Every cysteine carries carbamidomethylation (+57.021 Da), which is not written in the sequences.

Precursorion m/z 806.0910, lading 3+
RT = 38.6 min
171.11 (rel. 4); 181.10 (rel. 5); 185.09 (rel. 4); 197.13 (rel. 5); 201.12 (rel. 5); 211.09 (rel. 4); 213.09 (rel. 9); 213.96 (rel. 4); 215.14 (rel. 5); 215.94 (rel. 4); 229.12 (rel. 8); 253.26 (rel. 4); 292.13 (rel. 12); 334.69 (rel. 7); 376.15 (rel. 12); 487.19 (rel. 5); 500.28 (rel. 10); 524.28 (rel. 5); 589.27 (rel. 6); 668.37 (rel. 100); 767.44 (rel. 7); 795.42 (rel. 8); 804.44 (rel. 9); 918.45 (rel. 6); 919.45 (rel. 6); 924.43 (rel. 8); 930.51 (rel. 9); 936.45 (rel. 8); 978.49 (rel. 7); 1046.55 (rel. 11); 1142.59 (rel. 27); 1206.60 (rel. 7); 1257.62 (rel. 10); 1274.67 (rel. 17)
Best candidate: KKGNYNVIEIDPDYVPAPVER [0.90]
PTMs: none
Molecular formula: C109H170N28O34
Matched intensity: 70%
Bond coverage: 8 of 20
Species: Anaerostipes caccae
Measured neutral mass: 2415.251 Da
Residues whose order the peaks leave open: K1-V7, I8-E9, P12-D13, P16-A17, P18-R21
Annotation: {"y4": 500.28, "y6 +PA": 668.37, "y6++": 334.69, "y7 +V": 767.44, "y8 +Y": 930.51, "y10 +PD": 1142.59, "y11 +D": 1257.62, "b7": 804.44, "b9 +IE": 1046.55, "b11 +ID": 1274.67, "DP-CO internal": 185.09, "VP internal": 197.13, "ID-CO internal": 201.12, "DP internal": 213.09, "ID internal": 229.12, "PDY internal": 376.15}

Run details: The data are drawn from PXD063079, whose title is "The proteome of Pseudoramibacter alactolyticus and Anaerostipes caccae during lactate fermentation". Species in the dataset: Anaerostipes caccae and Pseudoramibacter alactolyticus. Recorded for this sample: material: cells; time: mid-exponential phase. Proteins were subjected to digestion with trypsin. Note that the data were acquired on Q Exactive with HCD fragmentation.